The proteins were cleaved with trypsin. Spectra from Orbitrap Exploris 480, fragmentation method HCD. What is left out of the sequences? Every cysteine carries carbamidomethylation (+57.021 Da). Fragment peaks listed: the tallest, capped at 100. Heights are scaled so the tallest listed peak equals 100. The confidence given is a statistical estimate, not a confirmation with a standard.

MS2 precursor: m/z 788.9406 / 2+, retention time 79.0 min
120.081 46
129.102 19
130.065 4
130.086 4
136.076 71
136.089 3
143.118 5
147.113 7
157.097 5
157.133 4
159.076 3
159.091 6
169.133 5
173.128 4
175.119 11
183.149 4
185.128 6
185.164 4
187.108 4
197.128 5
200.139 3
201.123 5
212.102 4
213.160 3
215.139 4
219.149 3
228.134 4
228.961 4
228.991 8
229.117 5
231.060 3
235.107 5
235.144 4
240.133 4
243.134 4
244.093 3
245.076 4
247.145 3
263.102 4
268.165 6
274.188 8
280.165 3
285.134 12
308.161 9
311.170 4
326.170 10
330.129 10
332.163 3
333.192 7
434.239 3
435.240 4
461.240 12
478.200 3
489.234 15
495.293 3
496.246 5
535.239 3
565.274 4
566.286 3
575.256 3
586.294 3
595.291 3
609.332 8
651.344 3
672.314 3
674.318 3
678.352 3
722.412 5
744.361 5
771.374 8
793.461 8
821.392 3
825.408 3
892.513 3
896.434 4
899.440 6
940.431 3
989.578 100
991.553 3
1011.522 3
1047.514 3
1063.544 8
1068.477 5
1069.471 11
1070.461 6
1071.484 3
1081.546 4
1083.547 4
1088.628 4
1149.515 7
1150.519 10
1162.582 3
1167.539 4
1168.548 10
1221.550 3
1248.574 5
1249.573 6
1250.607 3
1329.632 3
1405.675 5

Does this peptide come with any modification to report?
Yes, the peptide bears cyclisation to pyroglutamate on the N-terminus.

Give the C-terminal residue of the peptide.
Arginine, i.e. R.

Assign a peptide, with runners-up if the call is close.
(-17.03)-QTIYVPVAILGYTR [99%]

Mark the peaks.
175.12 [y1]; 496.25 [y4]; 609.33 [y5]; 722.41 [y6]; 793.46 [y7]; 892.51 [y8]; 989.58 [y9]; 495.29 [y9 2+]; 1088.63 [y10]; 326.17 [b3]; 489.23 [b4]; 308.16 [b3-H2O]; 461.24 [a4]; 268.17 [internal-PVA]; 136.08 [imm(Y)]
Likely interfering peptide: FHPNVTQDEVIALSMIMTWK/3 at m/z 787.40, with 147.11 [y1]; 285.13 [b2]; 333.19 [y2]; 434.24 [y3]; 896.43 [y7]; 1068.48 [b9]; 1167.54 [b10]